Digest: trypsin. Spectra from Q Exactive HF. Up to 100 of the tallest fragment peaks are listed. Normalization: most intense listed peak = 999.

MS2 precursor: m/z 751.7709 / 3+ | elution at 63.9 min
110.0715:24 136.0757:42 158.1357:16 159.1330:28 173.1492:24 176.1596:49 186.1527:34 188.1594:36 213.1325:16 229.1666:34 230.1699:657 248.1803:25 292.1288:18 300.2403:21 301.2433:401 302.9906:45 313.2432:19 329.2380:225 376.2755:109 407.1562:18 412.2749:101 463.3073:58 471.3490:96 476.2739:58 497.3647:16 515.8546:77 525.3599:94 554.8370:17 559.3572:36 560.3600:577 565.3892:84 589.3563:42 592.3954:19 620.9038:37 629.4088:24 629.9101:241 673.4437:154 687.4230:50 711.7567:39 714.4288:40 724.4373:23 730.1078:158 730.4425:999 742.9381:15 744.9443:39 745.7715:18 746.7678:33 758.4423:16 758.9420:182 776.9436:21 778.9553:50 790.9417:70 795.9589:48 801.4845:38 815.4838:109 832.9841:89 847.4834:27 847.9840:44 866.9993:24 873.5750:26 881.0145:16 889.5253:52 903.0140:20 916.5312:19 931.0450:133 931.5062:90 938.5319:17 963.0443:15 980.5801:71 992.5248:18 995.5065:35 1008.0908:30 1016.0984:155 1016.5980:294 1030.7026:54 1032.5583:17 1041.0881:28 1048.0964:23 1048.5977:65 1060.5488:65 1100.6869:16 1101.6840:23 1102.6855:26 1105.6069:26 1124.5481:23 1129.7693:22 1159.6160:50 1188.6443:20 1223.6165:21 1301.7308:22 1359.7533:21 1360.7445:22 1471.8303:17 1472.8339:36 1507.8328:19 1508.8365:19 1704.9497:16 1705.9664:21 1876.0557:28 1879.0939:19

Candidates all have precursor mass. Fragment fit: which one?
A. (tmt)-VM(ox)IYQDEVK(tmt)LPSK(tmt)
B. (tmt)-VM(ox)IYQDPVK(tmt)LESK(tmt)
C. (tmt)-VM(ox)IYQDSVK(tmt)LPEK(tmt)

(tmt)-VM(ox)IYQDEVK(tmt)LPSK(tmt), choice A. Match counts for b and y ions: 21 for A, 11 for B and 10 for C.

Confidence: 0.99
Matched peaks: precursor-CH4SO³⁺ (730.4425), cleaved tag (230.1699), y3 (560.3600), a1 (301.2433), y7²⁺ (629.9101), b1 (329.2380), y4 (673.4437), y12-CH4SO²⁺ (931.0450), y1 (376.2755), b2-CH4SO (412.2749), b3-CH4SO (525.3599), b6-CH4SO (931.5062), y10²⁺ (832.9841), y6²⁺ (565.3892), y5²⁺ (515.8546), b9²⁺ (790.9417), b7-CH4SO (1060.5488), b2 (476.2739), y2 (463.3073), y5 (1030.7026), y11²⁺ (889.5253), b8-CH4SO (1159.6160), y8²⁺ (687.4230), b10²⁺+i (847.9840), Y immonium (136.0757), b3 (589.3563), y7-H2O²⁺ (620.9038), b6 (995.5065), b10²⁺ (847.4834), b7 (1124.5481), y6 (1129.7693), b8 (1223.6165), precursor-H2O³⁺ (745.7715), int. YQD (407.1562), y11-NH3²⁺ (881.0145), y9-NH3²⁺ (742.9381), y12²⁺ (963.0443)